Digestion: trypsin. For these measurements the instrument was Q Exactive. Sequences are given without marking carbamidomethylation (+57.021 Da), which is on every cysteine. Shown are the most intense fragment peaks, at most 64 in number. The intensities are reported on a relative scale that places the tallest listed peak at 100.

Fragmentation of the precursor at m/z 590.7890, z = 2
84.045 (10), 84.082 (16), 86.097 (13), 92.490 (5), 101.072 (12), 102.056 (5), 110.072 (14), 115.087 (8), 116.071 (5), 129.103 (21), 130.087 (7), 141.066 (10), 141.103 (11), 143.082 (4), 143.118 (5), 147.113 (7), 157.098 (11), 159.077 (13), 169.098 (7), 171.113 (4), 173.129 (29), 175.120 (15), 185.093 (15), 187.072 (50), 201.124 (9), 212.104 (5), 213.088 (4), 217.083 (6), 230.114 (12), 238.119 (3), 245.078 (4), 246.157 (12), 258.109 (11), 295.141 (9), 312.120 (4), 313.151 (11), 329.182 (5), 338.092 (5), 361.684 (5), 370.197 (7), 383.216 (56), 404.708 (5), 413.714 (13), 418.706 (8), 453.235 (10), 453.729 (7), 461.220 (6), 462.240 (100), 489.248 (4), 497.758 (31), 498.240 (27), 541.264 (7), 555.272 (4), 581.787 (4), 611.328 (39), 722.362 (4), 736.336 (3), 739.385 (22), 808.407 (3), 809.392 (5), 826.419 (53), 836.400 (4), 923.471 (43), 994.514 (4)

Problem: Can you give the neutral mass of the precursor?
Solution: The neutral mass is 1179.563 Da, from (m/z − 1.00728) × 2.

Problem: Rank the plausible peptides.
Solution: ADAPSQLDHAR
Certainty: firm, 99%

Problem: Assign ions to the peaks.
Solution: Q-NH3 immonium = 84.045 | L/I immonium = 86.097 | Q immonium = 101.072 | H immonium = 110.072 | int. AP-CO = 141.103 | int. PS-CO = 157.098 | a2 = 159.077 | int. AP = 169.098 | y1 = 175.120 | int. PS = 185.093 | b2 = 187.072 | a3 = 230.114 | y2 = 246.157 | b3 = 258.109 | int. PSQ-H2O = 295.141 | int. PSQ = 313.151 | int. SQL = 329.182 | y6-NH3 2+ = 361.684 | y6 2+ = 370.197 | y3 = 383.216 | y7-H2O 2+ = 404.708 | y7 2+ = 413.714 | y8-H2O 2+ = 453.235 | y8-NH3 2+ = 453.729 | y8 2+ = 462.240 | y9-NH3 2+ = 489.248 | y9 2+ = 497.758 | y4 = 498.240 | int. PSQLD = 541.264 | y10 2+ = 555.272 | precursor-H2O 2+ = 581.787 | y5 = 611.328 | y6-NH3 = 722.362 | y6 = 739.385 | y7-H2O = 808.407 | y7-NH3 = 809.392 | y7 = 826.419 | y8 = 923.471 | y9 = 994.514

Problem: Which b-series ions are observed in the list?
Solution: b2 and b3.

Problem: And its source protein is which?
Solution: Apolipoprotein A-I (apoa1, O42175), residues 23 to 33 (not unique: other genes encoding it, 1).

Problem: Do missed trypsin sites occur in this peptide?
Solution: No.